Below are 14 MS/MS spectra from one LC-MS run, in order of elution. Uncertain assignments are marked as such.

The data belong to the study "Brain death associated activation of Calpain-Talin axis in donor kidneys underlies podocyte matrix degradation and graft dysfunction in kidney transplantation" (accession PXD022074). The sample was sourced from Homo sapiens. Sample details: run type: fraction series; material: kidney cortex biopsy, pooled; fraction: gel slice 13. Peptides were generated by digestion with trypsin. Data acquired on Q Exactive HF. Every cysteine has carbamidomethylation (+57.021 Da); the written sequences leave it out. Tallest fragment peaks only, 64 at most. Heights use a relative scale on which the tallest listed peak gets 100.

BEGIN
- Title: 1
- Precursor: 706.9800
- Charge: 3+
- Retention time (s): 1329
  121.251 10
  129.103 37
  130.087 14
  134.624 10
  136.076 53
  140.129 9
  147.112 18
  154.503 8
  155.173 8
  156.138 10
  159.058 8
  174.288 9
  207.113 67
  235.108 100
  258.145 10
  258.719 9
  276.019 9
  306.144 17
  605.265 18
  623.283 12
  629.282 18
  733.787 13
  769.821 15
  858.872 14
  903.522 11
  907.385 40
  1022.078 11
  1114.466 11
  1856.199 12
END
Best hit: YAAPSKEEEGGGDGHSEAAEK
Confidence in the match: highly likely, 90%
Share of listed intensity explained: 69%
Cleavages seen: 5 of 20
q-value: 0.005
What each peak is: 129.103 = y_1-H2O, 130.087 = y_1-NH3, 136.076 = imm(Y), 147.112 = y_1, 207.113 = a_2, 235.108 = b_2, 258.145 = y_2-H2O, 306.144 = b_3, 605.265 = y_18(3+), 858.872 = y_17(2+), 907.385 = y_18(2+), 1114.466 = y_12

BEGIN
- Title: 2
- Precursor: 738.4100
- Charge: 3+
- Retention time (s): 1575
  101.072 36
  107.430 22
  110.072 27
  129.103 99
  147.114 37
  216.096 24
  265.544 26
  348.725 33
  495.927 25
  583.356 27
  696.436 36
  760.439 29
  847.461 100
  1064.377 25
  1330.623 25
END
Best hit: KAAAQLLQSQAQQSGAQQTKK
Confidence in the match: highly likely, 90%
Share of listed intensity explained: 69%
Cleavages seen: 5 of 20
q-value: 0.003
What each peak is: 101.072 = imm(Q), 129.103 = y_1-H2O, 147.114 = y_1, 348.725 = b_7(2+), 583.356 = b_6, 696.436 = b_7, 760.439 = y_7, 847.461 = y_8

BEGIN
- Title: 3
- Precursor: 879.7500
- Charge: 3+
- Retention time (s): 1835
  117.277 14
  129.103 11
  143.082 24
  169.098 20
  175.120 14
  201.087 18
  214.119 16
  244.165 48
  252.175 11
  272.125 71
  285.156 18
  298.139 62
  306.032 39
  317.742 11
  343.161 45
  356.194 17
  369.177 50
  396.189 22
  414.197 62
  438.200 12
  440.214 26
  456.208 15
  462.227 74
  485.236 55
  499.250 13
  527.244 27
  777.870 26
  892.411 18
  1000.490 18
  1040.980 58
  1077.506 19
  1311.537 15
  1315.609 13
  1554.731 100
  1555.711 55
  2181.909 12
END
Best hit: no peptide assigned

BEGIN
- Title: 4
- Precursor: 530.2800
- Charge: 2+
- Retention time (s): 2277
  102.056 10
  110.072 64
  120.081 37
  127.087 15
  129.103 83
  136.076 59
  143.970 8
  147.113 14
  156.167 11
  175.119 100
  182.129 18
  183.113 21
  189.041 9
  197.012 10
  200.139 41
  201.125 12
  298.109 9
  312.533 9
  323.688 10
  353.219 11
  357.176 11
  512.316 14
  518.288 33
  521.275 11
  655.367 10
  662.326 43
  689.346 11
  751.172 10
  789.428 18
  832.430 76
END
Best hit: unknown

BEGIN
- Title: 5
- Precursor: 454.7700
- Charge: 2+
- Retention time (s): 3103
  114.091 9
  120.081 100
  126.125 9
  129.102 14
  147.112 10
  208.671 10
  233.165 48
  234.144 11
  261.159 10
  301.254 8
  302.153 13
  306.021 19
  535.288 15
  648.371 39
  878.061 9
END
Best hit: LFIGMISK
Confidence in the match: more likely than not, 75%
What each peak is: 120.081 = imm(F), 129.102 = y_1-H2O, 147.112 = y_1, 233.165 = a_2, 234.144 = y_2, 261.159 = b_2, 302.153 = int IGM, 535.288 = y_5, 648.371 = y_6

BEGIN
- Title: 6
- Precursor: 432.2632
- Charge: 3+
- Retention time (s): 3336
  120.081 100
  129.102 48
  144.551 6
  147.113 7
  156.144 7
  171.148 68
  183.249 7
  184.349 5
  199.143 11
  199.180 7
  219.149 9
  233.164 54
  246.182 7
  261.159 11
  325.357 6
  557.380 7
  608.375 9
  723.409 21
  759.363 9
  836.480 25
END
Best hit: VVFLIDSFKVK
Confidence in the match: highly likely, 95%
Share of listed intensity explained: 85%
Cleavages seen: 6 of 10
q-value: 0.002
What each peak is: 120.081 = imm(F), 129.102 = y_1-H2O, 147.113 = y_1, 171.148 = a_2, 199.143 = b_2, 233.164 = int FL-CO, 246.182 = y_2, 261.159 = int FL, 608.375 = y_5, 723.409 = y_6, 836.480 = y_7

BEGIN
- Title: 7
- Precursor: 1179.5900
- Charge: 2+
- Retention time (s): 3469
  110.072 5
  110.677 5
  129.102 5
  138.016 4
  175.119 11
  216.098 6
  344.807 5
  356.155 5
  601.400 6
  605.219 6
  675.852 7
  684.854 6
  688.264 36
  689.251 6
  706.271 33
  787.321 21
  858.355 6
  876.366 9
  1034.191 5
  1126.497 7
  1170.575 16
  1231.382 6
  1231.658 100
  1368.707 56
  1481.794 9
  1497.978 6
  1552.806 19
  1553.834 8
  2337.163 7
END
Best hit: no confident match

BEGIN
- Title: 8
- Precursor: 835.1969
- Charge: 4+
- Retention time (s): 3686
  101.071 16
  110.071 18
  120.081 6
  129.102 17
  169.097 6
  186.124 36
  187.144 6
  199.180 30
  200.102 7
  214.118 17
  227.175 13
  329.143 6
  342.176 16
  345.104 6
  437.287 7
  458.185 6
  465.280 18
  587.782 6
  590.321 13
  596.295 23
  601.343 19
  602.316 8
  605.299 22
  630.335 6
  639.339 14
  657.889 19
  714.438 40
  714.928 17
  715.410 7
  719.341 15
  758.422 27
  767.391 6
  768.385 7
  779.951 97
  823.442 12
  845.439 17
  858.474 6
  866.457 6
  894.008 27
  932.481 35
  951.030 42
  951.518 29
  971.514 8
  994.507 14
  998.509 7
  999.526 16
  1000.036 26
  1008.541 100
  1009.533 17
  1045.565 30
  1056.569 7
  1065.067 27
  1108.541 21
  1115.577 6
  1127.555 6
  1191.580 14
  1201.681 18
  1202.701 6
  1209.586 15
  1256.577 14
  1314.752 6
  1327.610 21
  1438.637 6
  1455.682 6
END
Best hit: no peptide assigned

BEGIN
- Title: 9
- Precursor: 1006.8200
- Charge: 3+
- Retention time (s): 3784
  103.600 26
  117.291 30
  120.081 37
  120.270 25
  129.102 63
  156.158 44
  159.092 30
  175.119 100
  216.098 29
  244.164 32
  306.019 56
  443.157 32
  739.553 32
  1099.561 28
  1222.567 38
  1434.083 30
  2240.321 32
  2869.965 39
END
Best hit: no confident match

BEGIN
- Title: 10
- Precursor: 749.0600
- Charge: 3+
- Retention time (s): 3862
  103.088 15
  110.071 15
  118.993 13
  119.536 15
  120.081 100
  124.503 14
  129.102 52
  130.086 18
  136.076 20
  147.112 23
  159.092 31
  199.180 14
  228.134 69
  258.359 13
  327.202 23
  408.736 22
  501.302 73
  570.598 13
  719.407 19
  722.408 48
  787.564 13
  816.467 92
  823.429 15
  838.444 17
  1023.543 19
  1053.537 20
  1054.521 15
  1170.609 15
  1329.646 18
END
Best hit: unidentified

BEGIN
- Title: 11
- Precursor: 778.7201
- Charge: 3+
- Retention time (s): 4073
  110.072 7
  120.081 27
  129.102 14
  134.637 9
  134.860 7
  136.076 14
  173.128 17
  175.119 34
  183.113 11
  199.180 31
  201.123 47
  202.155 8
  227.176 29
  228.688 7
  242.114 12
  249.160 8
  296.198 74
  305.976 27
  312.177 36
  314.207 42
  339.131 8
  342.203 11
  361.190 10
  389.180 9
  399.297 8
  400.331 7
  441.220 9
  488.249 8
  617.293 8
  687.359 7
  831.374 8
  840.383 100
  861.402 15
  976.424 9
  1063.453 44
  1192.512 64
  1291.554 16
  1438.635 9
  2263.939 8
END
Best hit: none found

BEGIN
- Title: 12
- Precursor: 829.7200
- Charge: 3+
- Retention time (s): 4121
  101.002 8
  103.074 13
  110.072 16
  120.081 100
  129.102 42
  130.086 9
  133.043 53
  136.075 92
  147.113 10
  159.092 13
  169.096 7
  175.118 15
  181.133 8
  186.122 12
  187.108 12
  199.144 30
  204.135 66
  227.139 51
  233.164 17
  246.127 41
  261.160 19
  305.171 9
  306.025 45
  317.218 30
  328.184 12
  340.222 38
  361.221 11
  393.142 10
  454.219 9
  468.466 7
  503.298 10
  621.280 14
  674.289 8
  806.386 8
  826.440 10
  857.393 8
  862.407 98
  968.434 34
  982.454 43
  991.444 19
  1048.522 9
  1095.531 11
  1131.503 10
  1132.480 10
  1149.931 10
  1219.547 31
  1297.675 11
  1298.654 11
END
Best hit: no reliable match

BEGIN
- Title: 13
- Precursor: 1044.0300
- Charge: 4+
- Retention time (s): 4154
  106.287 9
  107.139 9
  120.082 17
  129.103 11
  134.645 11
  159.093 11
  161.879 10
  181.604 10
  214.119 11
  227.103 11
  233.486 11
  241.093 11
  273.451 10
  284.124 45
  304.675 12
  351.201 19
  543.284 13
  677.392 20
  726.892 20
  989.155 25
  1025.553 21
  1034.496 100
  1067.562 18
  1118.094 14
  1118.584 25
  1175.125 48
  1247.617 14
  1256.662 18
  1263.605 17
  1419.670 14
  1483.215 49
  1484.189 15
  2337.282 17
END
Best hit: not identified

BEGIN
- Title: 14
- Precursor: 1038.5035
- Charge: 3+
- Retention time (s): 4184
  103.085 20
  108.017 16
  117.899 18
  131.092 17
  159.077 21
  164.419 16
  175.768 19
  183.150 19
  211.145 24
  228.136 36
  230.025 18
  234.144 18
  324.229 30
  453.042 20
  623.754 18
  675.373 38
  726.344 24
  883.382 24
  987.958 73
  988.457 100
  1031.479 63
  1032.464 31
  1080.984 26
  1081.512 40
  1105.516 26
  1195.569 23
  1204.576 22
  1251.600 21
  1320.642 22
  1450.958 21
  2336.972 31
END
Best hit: ASEDPLLNLVSPLGCEVDVEEGDLGRDSK
Confidence in the match: highly likely, 90%
Share of listed intensity explained: 44%
Cleavages seen: 7 of 28
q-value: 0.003
What each peak is: 159.077 = b_2, 234.144 = y_2, 324.229 = int PLL, 675.373 = y_6, 987.958 = y_18(2+), 988.457 = y_18(2+) 13C, 1031.479 = y_19(2+), 1105.516 = y_10, 1204.576 = y_11